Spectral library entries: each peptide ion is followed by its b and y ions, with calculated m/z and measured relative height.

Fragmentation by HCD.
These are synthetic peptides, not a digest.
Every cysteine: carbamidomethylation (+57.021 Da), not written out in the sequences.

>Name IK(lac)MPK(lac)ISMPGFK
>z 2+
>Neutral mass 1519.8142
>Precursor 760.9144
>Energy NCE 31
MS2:
mz:147.113 int:6 [y1+]
mz:294.181 int:2 [y2+]
mz:314.207 int:100 [b2+]
mz:351.203 int:3 [y3+]
mz:445.248 int:19 [b3+]
mz:448.255 int:41 [y4+]
mz:490.268 int:1 [y8++]
mz:537.290 int:1 [b8++]
mz:538.794 int:30 [y9++]
mz:542.301 int:2 [b4+]
mz:579.296 int:8 [y5+]
mz:604.314 int:8 [y10++]
mz:666.328 int:15 [y6+]
mz:742.417 int:6 [b5+]
mz:779.412 int:11 [y7+]
mz:855.501 int:1 [b6+]
mz:979.528 int:8 [y8+]
mz:1076.581 int:57 [y9+]
mz:1207.621 int:30 [y10+]
mz:1407.737 int:1 [y11+]

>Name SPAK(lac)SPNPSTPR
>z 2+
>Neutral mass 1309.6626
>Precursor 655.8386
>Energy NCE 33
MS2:
mz:175.119 int:7 [y1+]
mz:185.092 int:23 [b2+]
mz:256.129 int:16 [b3+]
mz:272.172 int:10 [y2+]
mz:373.219 int:3 [y3+]
mz:384.704 int:2 [y7++]
mz:428.220 int:3 [y8++]
mz:456.245 int:27 [b4+]
mz:460.251 int:3 [y4+]
mz:543.277 int:13 [b5+]
mz:557.304 int:24 [y5+]
mz:563.796 int:1 [y10++]
mz:612.323 int:14 [y11++]
mz:671.347 int:5 [y6+]
mz:754.373 int:2 [b7+]
mz:768.400 int:100 [y7+]
mz:855.432 int:96 [y8+]
mz:938.458 int:1 [b9+]
mz:1055.548 int:31 [y9+]
mz:1126.585 int:26 [y10+]

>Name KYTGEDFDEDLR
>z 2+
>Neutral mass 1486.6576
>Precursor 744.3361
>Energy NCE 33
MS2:
mz:175.119 int:22 [y1+]
mz:288.203 int:100 [y2+]
mz:292.166 int:15 [b2+]
mz:393.213 int:5 [b3+]
mz:403.230 int:6 [y3+]
mz:450.235 int:1 [b4+]
mz:532.273 int:18 [y4+]
mz:579.277 int:3 [b5+]
mz:647.299 int:7 [y5+]
mz:694.304 int:5 [b6+]
mz:794.368 int:26 [y6+]
mz:841.373 int:2 [b7+]
mz:909.395 int:19 [y7+]
mz:956.400 int:5 [b8+]
mz:1038.438 int:7 [y8+]
mz:1085.442 int:1 [b9+]
mz:1095.459 int:41 [y9+]
mz:1196.507 int:91 [y10+]
mz:1200.469 int:17 [b10+]
mz:1313.553 int:1 [b11+]
mz:1359.570 int:47 [y11+]

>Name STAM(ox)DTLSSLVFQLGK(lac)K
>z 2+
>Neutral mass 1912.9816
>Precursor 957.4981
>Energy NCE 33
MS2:
mz:147.113 int:100 [y1+]
mz:347.229 int:17 [y2+]
mz:404.250 int:19 [y3+]
mz:517.334 int:24 [y4+]
mz:792.461 int:20 [y6+]
mz:891.530 int:20 [y7+]
mz:1023.466 int:25 [b10+]
mz:1091.646 int:18 [y9+]
mz:1178.678 int:39 [y10+]
mz:1291.762 int:18 [y11+]

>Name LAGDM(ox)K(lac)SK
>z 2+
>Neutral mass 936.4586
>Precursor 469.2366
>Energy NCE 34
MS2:
mz:147.113 int:5 [y1+]
mz:185.128 int:37 [b2+]
mz:234.145 int:11 [y2+]
mz:242.150 int:4 [b3+]
mz:348.665 int:7 [y5++]
mz:357.177 int:2 [b4+]
mz:377.176 int:3 [y6++]
mz:412.695 int:9 [y7++]
mz:434.261 int:14 [y3+]
mz:581.296 int:19 [y4+]
mz:696.323 int:8 [y5+]
mz:753.345 int:100 [y6+]
mz:824.382 int:68 [y7+]

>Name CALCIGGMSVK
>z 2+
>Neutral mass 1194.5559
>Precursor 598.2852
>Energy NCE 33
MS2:
mz:147.113 int:33 [y1+]
mz:232.075 int:100 [b2+]
mz:246.181 int:13 [y2+]
mz:333.213 int:20 [y3+]
mz:345.159 int:68 [b3+]
mz:464.254 int:7 [y4+]
mz:505.190 int:6 [b4+]
mz:521.275 int:13 [y5+]
mz:578.297 int:73 [y6+]
mz:691.381 int:60 [y7+]
mz:851.411 int:89 [y8+]
mz:964.495 int:84 [y9+]
mz:1035.533 int:15 [y10+]

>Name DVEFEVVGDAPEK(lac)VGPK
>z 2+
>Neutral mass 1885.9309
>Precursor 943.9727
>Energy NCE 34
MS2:
mz:147.113 int:80 [y1+]
mz:215.103 int:33 [b2+]
mz:344.145 int:37 [b3+]
mz:400.255 int:100 [y4+]
mz:826.467 int:39 [y7+]
mz:897.504 int:31 [y8+]
mz:1069.552 int:55 [y10+]
mz:1168.621 int:44 [y11+]

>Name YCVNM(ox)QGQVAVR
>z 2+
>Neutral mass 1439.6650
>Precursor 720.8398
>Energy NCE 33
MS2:
mz:175.119 int:60 [y1+]
mz:274.187 int:28 [y2+]
mz:345.224 int:67 [y3+]
mz:444.293 int:33 [y4+]
mz:452.737 int:5 [y8++]
mz:509.759 int:8 [y9++]
mz:572.352 int:17 [y5+]
mz:629.373 int:87 [y6+]
mz:757.432 int:72 [y7+]
mz:904.467 int:31 [y8+]
mz:1018.510 int:100 [y9+]
mz:1117.578 int:59 [y10+]

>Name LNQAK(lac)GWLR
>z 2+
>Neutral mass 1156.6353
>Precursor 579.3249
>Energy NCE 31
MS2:
mz:175.119 int:100 [y1+]
mz:228.134 int:35 [b2+]
mz:288.203 int:18 [y2+]
mz:356.193 int:12 [b3+]
mz:427.230 int:14 [b4+]
mz:474.282 int:15 [y3+]
mz:522.783 int:11 [y8++]
mz:531.304 int:67 [y4+]
mz:731.420 int:36 [y5+]
mz:802.457 int:41 [y6+]
mz:870.447 int:10 [b7+]
mz:930.516 int:35 [y7+]
mz:1044.558 int:16 [y8+]

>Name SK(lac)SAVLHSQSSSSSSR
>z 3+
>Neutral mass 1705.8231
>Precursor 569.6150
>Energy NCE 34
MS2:
mz:175.119 int:23 [y1+]
mz:288.155 int:39 [b2+]
mz:375.187 int:22 [b3+]
mz:525.234 int:89 [y10++]
mz:581.776 int:31 [y11++]
mz:610.279 int:21 [y6+]
mz:697.311 int:21 [y7+]
mz:710.345 int:100 [y14++]
mz:810.403 int:18 [y15++]
mz:825.370 int:21 [y8+]
mz:912.402 int:98 [y9+]
mz:1049.461 int:51 [y10+]
mz:1162.545 int:24 [y11+]

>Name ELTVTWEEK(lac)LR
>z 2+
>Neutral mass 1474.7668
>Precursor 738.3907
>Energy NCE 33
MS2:
mz:175.119 int:63 [y1+]
mz:243.134 int:100 [b2+]
mz:288.203 int:25 [y2+]
mz:344.182 int:6 [b3+]
mz:488.319 int:13 [y3+]
mz:617.362 int:13 [y4+]
mz:746.404 int:17 [y5+]

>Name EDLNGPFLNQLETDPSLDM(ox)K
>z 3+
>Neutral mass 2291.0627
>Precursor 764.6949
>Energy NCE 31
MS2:
mz:147.113 int:72 [y1+]
mz:245.077 int:75 [b2+]
mz:294.148 int:46 [y2+]
mz:353.676 int:30 [y6++]
mz:358.161 int:3 [b3+]
mz:409.175 int:30 [y3+]
mz:472.204 int:10 [b4+]
mz:626.278 int:6 [b6+]
mz:706.344 int:100 [y6+]
mz:773.346 int:12 [b7+]
mz:821.371 int:22 [y7+]
mz:922.419 int:52 [y8+]
mz:1051.461 int:18 [y9+]
mz:1128.532 int:18 [b10+]
mz:1164.545 int:10 [y10+]
mz:1292.604 int:11 [y11+]

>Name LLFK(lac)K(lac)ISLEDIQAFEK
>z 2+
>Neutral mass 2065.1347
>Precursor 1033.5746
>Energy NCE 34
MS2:
mz:147.113 int:14 [y1+]
mz:227.175 int:66 [b2+]
mz:276.155 int:12 [y2+]
mz:374.244 int:11 [b3+]
mz:423.224 int:36 [y3+]
mz:494.261 int:56 [y4+]
mz:574.360 int:23 [b4+]
mz:622.320 int:34 [y5+]
mz:735.404 int:32 [y6+]
mz:774.476 int:20 [b5+]
mz:850.430 int:22 [y7+]
mz:887.560 int:6 [b6+]
mz:974.592 int:5 [b7+]
mz:979.473 int:31 [y8+]
mz:1092.557 int:21 [y9+]
mz:1179.589 int:100 [y10+]
mz:1292.673 int:70 [y11+]
mz:1492.789 int:36 [y12+]
mz:1692.905 int:7 [y13+]

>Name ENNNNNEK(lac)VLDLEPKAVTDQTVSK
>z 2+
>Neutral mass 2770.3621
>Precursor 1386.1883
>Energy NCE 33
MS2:
mz:147.113 int:21 [y1+]
mz:244.093 int:37 [b2+]
mz:562.320 int:100 [y5+]
mz:677.346 int:81 [y6+]
mz:877.463 int:64 [y8+]
mz:1128.492 int:82 [b9+]
mz:1241.576 int:68 [b10+]
mz:1530.801 int:54 [y14+]
mz:1643.885 int:33 [y15+]